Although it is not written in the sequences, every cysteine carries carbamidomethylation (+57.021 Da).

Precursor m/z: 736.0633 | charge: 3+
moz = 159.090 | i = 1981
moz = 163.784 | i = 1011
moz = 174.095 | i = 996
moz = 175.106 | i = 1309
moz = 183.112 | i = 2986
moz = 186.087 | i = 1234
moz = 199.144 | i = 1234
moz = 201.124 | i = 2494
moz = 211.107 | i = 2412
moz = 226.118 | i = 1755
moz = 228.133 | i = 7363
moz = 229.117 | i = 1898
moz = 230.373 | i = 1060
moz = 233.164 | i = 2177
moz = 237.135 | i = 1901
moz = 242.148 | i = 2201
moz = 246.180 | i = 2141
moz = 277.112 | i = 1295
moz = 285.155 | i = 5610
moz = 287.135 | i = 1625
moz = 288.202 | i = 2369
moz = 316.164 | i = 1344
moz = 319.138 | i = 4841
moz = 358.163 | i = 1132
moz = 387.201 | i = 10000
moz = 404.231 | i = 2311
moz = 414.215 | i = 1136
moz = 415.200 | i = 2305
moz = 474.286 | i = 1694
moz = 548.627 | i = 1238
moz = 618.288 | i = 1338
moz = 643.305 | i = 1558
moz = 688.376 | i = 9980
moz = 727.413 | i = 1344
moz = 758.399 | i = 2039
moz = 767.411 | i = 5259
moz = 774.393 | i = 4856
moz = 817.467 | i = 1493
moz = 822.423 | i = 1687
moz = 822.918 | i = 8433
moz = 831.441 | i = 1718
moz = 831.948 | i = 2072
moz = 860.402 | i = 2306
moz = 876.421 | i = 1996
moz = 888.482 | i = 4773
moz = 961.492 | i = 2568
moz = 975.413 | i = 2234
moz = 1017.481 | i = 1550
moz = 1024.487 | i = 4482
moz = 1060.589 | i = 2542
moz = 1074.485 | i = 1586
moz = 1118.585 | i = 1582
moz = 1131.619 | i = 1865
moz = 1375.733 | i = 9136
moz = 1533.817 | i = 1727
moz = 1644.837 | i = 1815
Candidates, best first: {"LNGFIQGTPFADKTLEDIVK": "90%"}
PTMs: none; Formula: C101H160N24O31; Calculated mass: 2205.1681 Da; Intensity explained: 56%; Protein: Superoxide dismutase [Fe] (TGGT1_316330, S7UM71); Location: 123-142; Species: Toxoplasma gondii; Neutral mass: 2205.168 Da; Stretches of unproven order: L1-N2, F4-Q6, G7-T8, P9-F10, D12-K13, T14-E16, D17-I18, V19-K20
Explained peaks: 688.38 [y12++], 1375.73 [y12+], 822.92 [y15-NH3++], 228.13 [b2+], 285.16 [b3+], 767.41 [y14++], 319.14 [internal NGF], 1060.59 [y9+], 201.12 [internal DI-CO], 211.11 [b2-NH3+], 415.20 [b4-NH3+], 242.15 [internal IQ], 246.18 [y2+], 758.40 [y14-H2O++], 229.12 [internal DI], 1131.62 [y10+], 1644.84 [y15-NH3+], 1533.82 [y14+], 831.44 [b8+], 474.29 [y4+], 822.42 [y15-H2O++], 287.14 [internal QGT], 817.47 [y7+], 316.16 [internal PFA], 186.09 [internal QG], 414.22 [b4-H2O+], 358.16 [internal LED]

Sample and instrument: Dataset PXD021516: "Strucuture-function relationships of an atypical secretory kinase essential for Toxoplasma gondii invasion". Sample from Toxoplasma gondii GT1. Digested with trypsin. Data were collected on Q Exactive Plus.